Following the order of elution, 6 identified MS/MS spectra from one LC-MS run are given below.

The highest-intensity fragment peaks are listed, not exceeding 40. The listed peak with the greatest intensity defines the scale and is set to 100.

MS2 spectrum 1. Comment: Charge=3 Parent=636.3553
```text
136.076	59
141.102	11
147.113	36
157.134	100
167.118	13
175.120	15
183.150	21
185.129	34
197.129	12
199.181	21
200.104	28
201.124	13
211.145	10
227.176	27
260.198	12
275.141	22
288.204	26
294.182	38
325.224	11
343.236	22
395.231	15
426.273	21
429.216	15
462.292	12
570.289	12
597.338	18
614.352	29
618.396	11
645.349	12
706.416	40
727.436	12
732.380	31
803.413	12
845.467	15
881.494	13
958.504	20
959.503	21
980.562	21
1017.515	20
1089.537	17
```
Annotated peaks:
- y1 +K, 147.113
- y2 +L, 260.198
- y4 +TT, 462.292
- y6 +PF, 706.416
- b2 +AI, 185.129
- y3-H2O, 343.236
- b2-H2O, 167.118
- a2, 157.134
- Y immonium, 136.076
Candidate sequences:
1. AISNARPAVASYPFTTLK 0.90
Modifications: none; Protein: Mitochondrial ribosome-associated GTPase 2 (MTG2, Q9H4K7); Neutral mass: 1906.044 Da

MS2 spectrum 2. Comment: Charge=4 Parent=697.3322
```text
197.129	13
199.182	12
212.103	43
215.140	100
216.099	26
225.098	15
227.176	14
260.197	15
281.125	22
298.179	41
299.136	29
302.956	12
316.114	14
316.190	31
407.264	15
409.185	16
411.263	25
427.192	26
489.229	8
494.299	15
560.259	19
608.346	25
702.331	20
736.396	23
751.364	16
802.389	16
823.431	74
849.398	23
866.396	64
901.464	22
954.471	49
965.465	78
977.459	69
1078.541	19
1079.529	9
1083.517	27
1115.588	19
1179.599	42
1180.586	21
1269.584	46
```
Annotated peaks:
- y2 +IK, 260.197
- y3 +F, 407.264
- y4 +S, 494.299
- y5 +N, 608.346
- y6 +Q, 736.396
- y7 +S, 823.431
- y8 +M, 954.471
- y9 +E, 1083.517
- y11 +GE, 1269.584
- b2 +HS, 225.098
- b4^2 +TP, 212.103
- b5 +H, 560.259
- b7 +AA, 702.331
- b8 +F, 849.398
- b9 +Q, 977.459
- b9^2, 489.229
- internal SQ, 216.099
- internal PNS-H2O, 281.125
- internal PNS, 299.136
- internal GEE, 316.114
- internal QPNS, 427.192
Candidate sequences:
1. HSTPHAAFQPNSQIGEEMSQNSFIK selected as M+1 0.85
Modifications: none; Protein: Apoptotic chromatin condensation inducer in the nucleus (ACIN1, Q9UKV3); Neutral mass: 2785.300 Da (M+1 peak)

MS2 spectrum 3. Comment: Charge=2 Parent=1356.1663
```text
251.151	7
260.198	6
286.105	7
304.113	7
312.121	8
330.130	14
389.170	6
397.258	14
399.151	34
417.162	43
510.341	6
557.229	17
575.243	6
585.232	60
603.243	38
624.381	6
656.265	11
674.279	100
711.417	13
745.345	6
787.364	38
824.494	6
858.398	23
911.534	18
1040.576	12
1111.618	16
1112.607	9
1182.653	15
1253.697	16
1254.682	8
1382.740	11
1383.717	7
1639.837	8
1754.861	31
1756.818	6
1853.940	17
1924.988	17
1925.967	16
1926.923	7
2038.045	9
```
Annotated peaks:
- y2 +LK, 260.198
- y3 +H, 397.258
- y4 +L, 510.341
- y5 +N, 624.381
- y6 +S, 711.417
- y7 +L, 824.494
- y8 +S, 911.534
- y9 +E, 1040.576
- y10 +A, 1111.618
- y11 +A, 1182.653
- y12 +A, 1253.697
- y13 +E, 1382.740
- y15 +EQ, 1639.837
- y16 +D, 1754.861
- y17 +V, 1853.940
- y19 +LA, 2038.045
- b3 +(ac)-ATD, 330.130
- b4 +S, 417.162
- b5 +W, 603.243
- b6 +A, 674.279
- b7 +L, 787.364
- b8 +A, 858.398
- b3-H2O, 312.121
- b4-H2O, 399.151
- b5-H2O, 585.232
- b6-H2O, 656.265
- a4, 389.170
- a5, 575.243
- internal LH, 251.151
- internal TDS-H2O, 286.105
- internal TDS, 304.113
Candidate sequences:
1. (ac)-ATDSWALAVDEQEAAAESLSNLHLK 0.99
Modifications: acetylation on the N-terminus; Protein: ATP-dependent RNA helicase DDX19B (DDX19B, Q9UMR2); Neutral mass: 2710.318 Da

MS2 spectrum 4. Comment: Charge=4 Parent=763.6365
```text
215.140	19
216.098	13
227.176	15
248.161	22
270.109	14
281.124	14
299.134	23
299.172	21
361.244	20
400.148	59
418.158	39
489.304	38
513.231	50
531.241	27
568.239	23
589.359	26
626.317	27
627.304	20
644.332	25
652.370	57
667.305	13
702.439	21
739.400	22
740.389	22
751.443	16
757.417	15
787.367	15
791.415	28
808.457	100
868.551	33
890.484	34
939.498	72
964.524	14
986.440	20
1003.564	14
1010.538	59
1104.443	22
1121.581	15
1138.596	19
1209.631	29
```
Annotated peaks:
- y2 +TK, 248.161
- y3 +L, 361.244
- y5 +GA, 489.304
- y6 +Y, 652.370
- y7 +V, 751.443
- y8 +G, 808.457
- y9 +M, 939.498
- y10 +A, 1010.538
- y11 +Q, 1138.596
- b4, 418.158
- b5 +I, 531.241
- b6 +L, 644.332
- b7 +L, 757.417
- y11-NH3, 1121.581
- b4-H2O, 400.148
- b5-H2O, 513.231
- b6-H2O, 626.317
- b6-NH3, 627.304
- b7-H2O, 739.400
- b7-NH3, 740.389
- internal TI, 215.140
- internal NT, 216.098
- internal IL, 227.176
- internal PGD, 270.109
- internal PSN-H2O, 281.124
- internal PSN, 299.134
- internal PSNPGD, 568.239
Candidate sequences:
1. DSNTILLPSNPGDVTSMVAQAMGVYGALTK selected as M+1 0.85
2. DSNTILLPSN(deam)PGDVTSMVAQAMGVYGALTK 0.05
Modifications: none; Protein: Stomatin-like protein 2, mitochondrial (STOML2, Q9UJZ1); Neutral mass: 3050.517 Da (M+1 peak)
Apparently also in the isolation window: INALTAASEAAC(cam)LIVSVDETIK (3+), giving b3 299.172, y7 791.415, y8 890.484, y9 1003.564

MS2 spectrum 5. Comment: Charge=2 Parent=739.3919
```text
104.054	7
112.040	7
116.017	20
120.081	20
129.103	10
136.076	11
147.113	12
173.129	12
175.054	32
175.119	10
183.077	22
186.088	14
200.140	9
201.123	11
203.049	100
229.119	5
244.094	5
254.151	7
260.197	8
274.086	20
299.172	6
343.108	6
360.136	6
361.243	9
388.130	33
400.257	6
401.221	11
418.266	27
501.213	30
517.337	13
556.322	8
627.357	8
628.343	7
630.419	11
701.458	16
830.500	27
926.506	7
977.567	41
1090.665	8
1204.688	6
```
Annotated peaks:
- y1 +K, 147.113
- y2 +L, 260.197
- y3 +T, 361.243
- y4 +G, 418.266
- y5 +V, 517.337
- y6 +L, 630.419
- y7 +A, 701.458
- y8 +E, 830.500
- y9 +F, 977.567
- y11 +NL, 1204.688
- b1 +(ac)-C(cam), 203.049
- b2 +A, 274.086
- b3 +N, 388.130
- b4 +L, 501.213
- y1-H2O, 129.103
- y4-H2O, 400.257
- a1, 175.054
- a3, 360.136
- internal AN, 186.088
- internal ANL, 299.172
- F immonium, 120.081
Candidate sequences:
1. (ac)-C(cam)ANLFEALVGTLK 0.99
Modifications: acetylation on the N-terminus and carbamidomethylation on C1; Protein: Costars family protein ABRACL (ABRACL, Q9P1F3); Neutral mass: 1476.769 Da

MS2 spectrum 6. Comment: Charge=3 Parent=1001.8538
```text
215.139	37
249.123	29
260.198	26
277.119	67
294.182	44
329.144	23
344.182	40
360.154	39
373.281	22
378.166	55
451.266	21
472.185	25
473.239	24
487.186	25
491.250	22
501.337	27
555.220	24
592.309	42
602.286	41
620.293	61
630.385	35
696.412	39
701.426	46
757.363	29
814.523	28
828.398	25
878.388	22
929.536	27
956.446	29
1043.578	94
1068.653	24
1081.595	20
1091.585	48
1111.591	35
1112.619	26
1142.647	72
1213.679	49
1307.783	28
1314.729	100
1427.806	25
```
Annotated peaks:
- y2 +LK, 260.198
- y3 +L, 373.281
- y4 +Q, 501.337
- y5 +E, 630.385
- y6 +A, 701.426
- y8 +DI, 929.536
- y9 +N, 1043.578
- y10 +V, 1142.647
- y11 +A, 1213.679
- y12 +T, 1314.729
- y13 +I, 1427.806
- b2 +FE, 277.119
- b3 +T, 378.166
- b4 +L, 491.250
- b5 +E, 620.293
- b3-H2O, 360.154
- b4-H2O, 473.239
- b5-H2O, 602.286
- a2, 249.123
- internal TL, 215.139
- internal VND, 329.144
- internal ETL, 344.182
- internal PEMN, 472.185
- internal EPEM, 487.186
Candidate sequences:
1. FETLEPEMNTLAAQITAVNDIAEQLLK selected as M+1 0.85
Modifications: none; Protein: Spectrin beta chain, non-erythrocytic 2 (SPTBN2, O15020); Neutral mass: 3002.540 Da (M+1 peak)

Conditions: The sample material stems from Homo sapiens. Experimental condition: material: cell line; strain: CAOV3. Digestion was done with trypsin. These are HCD spectra.